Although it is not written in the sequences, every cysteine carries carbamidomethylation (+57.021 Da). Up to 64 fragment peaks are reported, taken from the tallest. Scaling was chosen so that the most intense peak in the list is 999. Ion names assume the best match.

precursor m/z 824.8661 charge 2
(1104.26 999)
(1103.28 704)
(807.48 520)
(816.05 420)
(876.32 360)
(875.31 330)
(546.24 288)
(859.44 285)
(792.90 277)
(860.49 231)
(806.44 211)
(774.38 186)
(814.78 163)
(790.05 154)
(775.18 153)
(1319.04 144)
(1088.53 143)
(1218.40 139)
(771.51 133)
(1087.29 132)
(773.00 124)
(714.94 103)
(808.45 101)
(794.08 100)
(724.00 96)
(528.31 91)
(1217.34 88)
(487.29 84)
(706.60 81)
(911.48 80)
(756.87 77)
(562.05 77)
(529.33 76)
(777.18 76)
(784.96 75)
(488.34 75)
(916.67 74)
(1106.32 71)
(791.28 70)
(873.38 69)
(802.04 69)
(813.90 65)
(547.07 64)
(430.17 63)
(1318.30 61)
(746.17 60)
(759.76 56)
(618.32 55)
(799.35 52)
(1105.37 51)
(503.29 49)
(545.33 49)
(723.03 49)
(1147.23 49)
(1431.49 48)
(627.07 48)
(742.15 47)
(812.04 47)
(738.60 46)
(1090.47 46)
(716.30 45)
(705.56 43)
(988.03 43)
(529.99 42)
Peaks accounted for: 487.29: y4; 618.32: y5 +M; 859.44: y8 +PGS; 1103.28: y10 +PM(+15.99); 1217.34: y11 +N; 724.00: y13(2+) +QT; 546.24: b5; 714.94: y13-H2O(2+); 528.31: b5-H2O; 816.05: precursor-H2O(2+); 547.07: b5 M+1
Rank 1: MAQTNPM(+15.99)PGSMGPWK, probability 70%; MAQTNPMPGSM(+15.99)GPWK, probability 15%; MAQTNPMP(+15.99)GSMGPWK, probability 10%
The doubt is over which residue is modified.
Protein match: Beta-crystallin A3 (Cryba1, P14881) | Precursor neutral mass: 1647.718 Da

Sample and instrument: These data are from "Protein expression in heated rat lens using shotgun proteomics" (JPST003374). The sample: material: lens. The digesting enzyme was trypsin. Setup: LTQ Orbitrap, CID. Low-resolution MS/MS; allow 0.5 m/z on fragment masses.